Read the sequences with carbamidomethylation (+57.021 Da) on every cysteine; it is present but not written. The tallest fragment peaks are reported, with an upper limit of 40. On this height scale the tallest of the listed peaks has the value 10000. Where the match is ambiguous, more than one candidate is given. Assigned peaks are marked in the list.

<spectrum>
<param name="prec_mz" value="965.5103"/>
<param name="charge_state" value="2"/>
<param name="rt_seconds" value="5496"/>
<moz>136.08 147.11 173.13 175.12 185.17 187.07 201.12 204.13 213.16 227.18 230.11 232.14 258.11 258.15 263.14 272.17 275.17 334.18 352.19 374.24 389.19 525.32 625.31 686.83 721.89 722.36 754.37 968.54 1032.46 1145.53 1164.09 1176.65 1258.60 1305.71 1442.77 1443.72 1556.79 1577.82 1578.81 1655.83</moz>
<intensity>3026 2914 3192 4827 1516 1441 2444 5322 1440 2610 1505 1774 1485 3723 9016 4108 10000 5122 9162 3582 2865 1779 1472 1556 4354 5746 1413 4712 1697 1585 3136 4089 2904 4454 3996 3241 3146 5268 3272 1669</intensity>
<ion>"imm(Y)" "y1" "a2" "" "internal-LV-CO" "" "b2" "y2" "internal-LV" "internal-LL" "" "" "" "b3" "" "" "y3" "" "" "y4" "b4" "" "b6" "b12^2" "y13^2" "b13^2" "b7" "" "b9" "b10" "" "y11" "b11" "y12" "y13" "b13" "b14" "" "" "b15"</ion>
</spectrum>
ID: TVGMVHEYDLLNALVAGK
Confidence: confident
Modifications: none | Elemental formula: C86H140N22O26S | Monoisotopic mass: 1929.0030 Da | Precursor mass error: +1.6 ppm | Taxon: Myxococcus xanthus

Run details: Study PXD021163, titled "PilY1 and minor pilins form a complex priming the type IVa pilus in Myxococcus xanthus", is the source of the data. Sample source (organism): Myxococcus xanthus DK 1622. Protease used: trypsin. The peptides were measured on Q Exactive.